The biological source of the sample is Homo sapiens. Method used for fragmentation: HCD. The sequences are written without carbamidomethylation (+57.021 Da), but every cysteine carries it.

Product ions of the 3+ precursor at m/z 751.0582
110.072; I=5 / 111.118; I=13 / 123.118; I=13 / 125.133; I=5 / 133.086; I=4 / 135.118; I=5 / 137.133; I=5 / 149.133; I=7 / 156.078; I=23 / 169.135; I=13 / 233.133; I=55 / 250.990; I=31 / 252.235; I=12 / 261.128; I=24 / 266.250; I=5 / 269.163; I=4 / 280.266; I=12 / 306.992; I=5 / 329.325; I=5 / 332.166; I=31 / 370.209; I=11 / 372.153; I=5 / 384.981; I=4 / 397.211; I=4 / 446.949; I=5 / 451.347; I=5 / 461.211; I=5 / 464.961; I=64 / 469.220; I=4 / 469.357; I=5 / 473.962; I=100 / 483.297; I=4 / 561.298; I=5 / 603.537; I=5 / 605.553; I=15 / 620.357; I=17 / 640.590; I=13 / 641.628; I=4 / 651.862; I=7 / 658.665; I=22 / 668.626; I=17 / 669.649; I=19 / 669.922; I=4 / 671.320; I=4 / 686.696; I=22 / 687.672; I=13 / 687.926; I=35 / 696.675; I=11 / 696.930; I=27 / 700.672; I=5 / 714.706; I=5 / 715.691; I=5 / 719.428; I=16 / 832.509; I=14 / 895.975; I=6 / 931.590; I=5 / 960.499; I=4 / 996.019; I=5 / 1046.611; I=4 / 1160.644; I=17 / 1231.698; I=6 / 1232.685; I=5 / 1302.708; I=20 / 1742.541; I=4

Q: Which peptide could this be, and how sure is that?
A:
1. M(+15.99)IAETSSGGVAANDVIVHITLH 0.99

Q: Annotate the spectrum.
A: 233.13 a2, 332.17 b3, 261.13 b2, 156.08 y1, 1302.71 y12, 1160.64 y10, 620.36 y5, 719.43 y6, 832.51 y7, 370.21 y3, 651.86 y12^2, 1231.70 y11, 895.98 y18^2, 461.21 b4, 931.59 y8, 110.07 H immonium, 372.15 internal AAND, 996.02 y20^2, 1046.61 y9, 960.50 y19^2, 483.30 y4, 269.16 y2, 397.21 b4-64

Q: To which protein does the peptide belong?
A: Aldehyde dehydrogenase, dimeric NADP-preferring (ALDH3A1, P30838), residues 377 to 398.